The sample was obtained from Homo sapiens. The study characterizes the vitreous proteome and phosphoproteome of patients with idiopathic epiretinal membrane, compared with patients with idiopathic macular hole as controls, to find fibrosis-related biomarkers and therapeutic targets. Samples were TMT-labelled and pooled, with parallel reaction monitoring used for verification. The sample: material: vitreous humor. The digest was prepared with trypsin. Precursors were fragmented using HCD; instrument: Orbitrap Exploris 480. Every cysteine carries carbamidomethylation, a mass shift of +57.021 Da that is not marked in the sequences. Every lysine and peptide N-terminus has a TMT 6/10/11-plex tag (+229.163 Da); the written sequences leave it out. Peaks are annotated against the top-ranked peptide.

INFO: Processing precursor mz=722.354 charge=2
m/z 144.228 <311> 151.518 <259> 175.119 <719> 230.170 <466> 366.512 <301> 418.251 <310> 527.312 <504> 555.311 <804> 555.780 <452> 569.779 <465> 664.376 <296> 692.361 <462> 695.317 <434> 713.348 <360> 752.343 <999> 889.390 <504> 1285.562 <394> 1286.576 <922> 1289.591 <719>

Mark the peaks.
175.119 is y1, 230.170 is tag ion, 418.251 is b2, 527.312 is a3, 555.311 is b3, 569.779 is b8++, 664.376 is a4, 692.361 is b4, 695.317 is y5, 713.348 is precursor-H2O++, 752.343 is y6, 889.390 is y7

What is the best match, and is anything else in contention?
STHHGPEYMR (0.99)

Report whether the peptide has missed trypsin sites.
Missed sites: 0.

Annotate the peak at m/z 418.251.
The ion at m/z 418.251 is b2, corresponding to the first 2 residues (ST), charge 1+.

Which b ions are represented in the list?
b2, b3, b4 and b8.